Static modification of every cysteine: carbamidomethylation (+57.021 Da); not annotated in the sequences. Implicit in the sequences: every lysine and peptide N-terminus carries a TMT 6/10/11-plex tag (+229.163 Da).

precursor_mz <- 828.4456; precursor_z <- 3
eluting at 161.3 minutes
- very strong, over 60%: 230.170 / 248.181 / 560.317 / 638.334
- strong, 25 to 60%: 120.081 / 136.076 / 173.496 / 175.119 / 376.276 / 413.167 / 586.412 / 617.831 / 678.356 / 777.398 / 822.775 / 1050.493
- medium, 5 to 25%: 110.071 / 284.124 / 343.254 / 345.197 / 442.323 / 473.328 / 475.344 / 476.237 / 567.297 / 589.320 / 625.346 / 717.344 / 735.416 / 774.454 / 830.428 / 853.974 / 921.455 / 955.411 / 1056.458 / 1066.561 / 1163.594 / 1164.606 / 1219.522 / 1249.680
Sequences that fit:
  DGFIDKN[Deamidated]DLRDTFAALGR [highly likely, 90%]
PTMs: deamidation on N7
Calculated mass: 2482.3222 Da
Backbone bonds with an ion: 6 of 17
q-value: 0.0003
Peak annotations: 175.119 y1 | 735.416 y7 | 560.317 y10 2+ | 617.831 y11 2+ | 853.974 y13 2+ | 345.197 b1 | 777.398 b5 | 1249.680 b7 | 625.346 b7 2+ | 822.775 precursor-NH3 3+ | 120.081 Imm-F | 230.170 tag ion

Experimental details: This one is from Sus scrofa domesticus. The sample: strain: Large White; material: myocardial tissue. Peptides were generated by digestion with trypsin. Instrument used: Orbitrap Fusion. Fragmentation used: HCD.